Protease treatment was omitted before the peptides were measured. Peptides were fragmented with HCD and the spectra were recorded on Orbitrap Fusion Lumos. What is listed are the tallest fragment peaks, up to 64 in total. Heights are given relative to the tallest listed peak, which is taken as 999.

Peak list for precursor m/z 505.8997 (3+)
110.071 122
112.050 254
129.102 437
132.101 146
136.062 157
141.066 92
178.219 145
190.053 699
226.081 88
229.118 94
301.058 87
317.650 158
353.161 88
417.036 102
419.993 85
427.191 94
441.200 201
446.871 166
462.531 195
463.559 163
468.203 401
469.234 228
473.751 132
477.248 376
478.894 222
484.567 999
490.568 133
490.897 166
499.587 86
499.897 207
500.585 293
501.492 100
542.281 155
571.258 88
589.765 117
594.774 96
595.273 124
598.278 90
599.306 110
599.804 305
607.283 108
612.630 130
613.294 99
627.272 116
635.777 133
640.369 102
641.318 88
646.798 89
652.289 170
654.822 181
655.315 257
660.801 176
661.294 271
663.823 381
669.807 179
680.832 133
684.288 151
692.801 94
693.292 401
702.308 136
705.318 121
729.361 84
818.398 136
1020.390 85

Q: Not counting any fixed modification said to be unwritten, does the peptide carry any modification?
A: Yes, this peptide carries acetylation on the N-terminus and oxidation on M1.

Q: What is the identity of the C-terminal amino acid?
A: L/I (leucine or isoleucine).

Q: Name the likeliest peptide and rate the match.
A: (+42.01)-M(+15.99)ENHKSNNKENI
P(correct): 0.99

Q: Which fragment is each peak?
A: 132.101 (y1), 818.398 (y7), 473.751 (y8 2+), 542.281 (y9 2+), 599.306 (y10 2+), 663.823 (y11 2+), 190.053 (b1), 571.258 (b9 2+), 635.777 (b10 2+), 692.801 (b11 2+), 229.118 (y2-NH3), 654.822 (y11-H2O 2+), 655.315 (y11-NH3 2+), 627.272 (b10-NH3 2+), 684.288 (b11-NH3 2+), 484.567 (p-CH4SO 3+), 499.897 (p-H2O 3+), 110.071 (imm(H))

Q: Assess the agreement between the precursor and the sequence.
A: The calculated m/z comes out at 505.9001, for an error of -0.7 ppm.